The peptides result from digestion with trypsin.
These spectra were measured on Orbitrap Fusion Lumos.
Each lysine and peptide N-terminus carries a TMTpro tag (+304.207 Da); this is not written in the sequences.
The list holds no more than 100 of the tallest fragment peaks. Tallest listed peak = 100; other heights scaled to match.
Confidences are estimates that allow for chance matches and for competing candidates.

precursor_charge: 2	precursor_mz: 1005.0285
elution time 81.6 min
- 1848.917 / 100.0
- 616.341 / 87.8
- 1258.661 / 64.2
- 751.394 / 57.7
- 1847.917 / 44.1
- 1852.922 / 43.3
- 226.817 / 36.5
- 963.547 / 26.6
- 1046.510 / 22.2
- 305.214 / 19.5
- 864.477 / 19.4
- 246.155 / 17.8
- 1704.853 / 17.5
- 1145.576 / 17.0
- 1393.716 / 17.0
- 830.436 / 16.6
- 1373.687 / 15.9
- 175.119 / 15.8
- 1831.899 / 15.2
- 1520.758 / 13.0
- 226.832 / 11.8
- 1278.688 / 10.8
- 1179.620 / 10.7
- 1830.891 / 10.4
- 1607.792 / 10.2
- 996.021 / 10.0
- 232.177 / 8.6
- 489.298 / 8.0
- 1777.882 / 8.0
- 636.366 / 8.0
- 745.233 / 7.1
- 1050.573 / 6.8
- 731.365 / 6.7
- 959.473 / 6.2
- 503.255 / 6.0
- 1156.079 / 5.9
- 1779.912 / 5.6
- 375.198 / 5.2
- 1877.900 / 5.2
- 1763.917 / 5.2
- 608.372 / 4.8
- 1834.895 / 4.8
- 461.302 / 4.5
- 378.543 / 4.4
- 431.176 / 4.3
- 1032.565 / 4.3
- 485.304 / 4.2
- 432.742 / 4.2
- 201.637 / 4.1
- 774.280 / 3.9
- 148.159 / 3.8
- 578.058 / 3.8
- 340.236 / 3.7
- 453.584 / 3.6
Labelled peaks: y5 616.34 | y11 1258.66 | b4 751.39 | b6 963.55 | y9 1046.51 | cleaved tag 305.21 | b5 864.48 | y2 246.16 | y10 1145.58 | b10 1393.72 | y7 830.44 | y12 1373.69 | y1 175.12 | y13 1520.76 | b9 1278.69 | b8 1179.62 | y14 1607.79 | prec-H2O^2 996.02 | b2 489.30 | b3 636.37 | b7 1050.57 | y6 731.37 | y8 959.47 | y4 503.26 | y3 375.20 | a3 608.37 | a2 461.30 | SEVD internal 431.18 | b7-H2O 1032.57
Peptide candidates: {"PSFDIVSEVDLQEAR": "99%"}
PTMs: only the fixed ones; Formula: C82[13C]7H142N20[15N]2O30; Calculated monoisotopic mass: 2008.0438 Da; Share of listed intensity explained: 59%; Backbone bonds with an ion: 14 of 14; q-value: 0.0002; Observed mass: 2008.042 Da